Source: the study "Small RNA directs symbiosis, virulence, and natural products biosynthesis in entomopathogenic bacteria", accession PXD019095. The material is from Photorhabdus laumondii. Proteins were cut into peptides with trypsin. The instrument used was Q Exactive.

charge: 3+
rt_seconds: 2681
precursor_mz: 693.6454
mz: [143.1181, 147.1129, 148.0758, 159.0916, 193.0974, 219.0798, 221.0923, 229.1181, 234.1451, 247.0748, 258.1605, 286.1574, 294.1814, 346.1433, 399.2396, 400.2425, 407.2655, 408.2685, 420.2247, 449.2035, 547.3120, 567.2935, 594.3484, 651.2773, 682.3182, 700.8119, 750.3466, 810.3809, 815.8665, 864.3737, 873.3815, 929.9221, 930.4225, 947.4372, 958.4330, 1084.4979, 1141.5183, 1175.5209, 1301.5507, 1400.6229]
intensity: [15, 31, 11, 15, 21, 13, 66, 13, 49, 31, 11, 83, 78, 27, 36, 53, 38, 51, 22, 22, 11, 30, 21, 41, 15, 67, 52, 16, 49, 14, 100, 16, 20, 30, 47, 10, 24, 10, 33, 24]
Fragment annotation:
| m/z | ion |
|---|---|
| 147.1129 | y1 |
| 159.0916 | immonium W |
| 193.0974 | a2 |
| 219.0798 | int. DM-CO |
| 221.0923 | b2 |
| 229.1181 | int. ID |
| 234.1451 | y2 |
| 247.0748 | int. DM |
| 346.1433 | int. DMV |
| 420.2247 | y3 |
| 449.2035 | b4 |
| 567.2935 | y4 |
| 651.2773 | y10²⁺ |
| 682.3182 | y5 |
| 700.8119 | y11²⁺ |
| 750.3466 | y12²⁺ |
| 810.3809 | y6 |
| 815.8665 | y13²⁺ |
| 864.3737 | y14-H2O²⁺ |
| 873.3815 | y14²⁺ |
| 929.9221 | y15²⁺ |
| 930.4225 | y15²⁺ isotope |
| 947.4372 | y7 |
| 958.4330 | y16²⁺ |
| 1084.4979 | y8 |
| 1141.5183 | y9 |
| 1301.5507 | y10 |
| 1400.6229 | y11 |
Shortlist:
1. YGIDMVVC(cam)GHHQDFWSK (99%)
Error: +0.2 ppm; Intensity explained: 68%; Protein: Universal stress protein A (uspA, P60004); Taxon: Photorhabdus laumondii; Precursor neutral mass: 2077.914 Da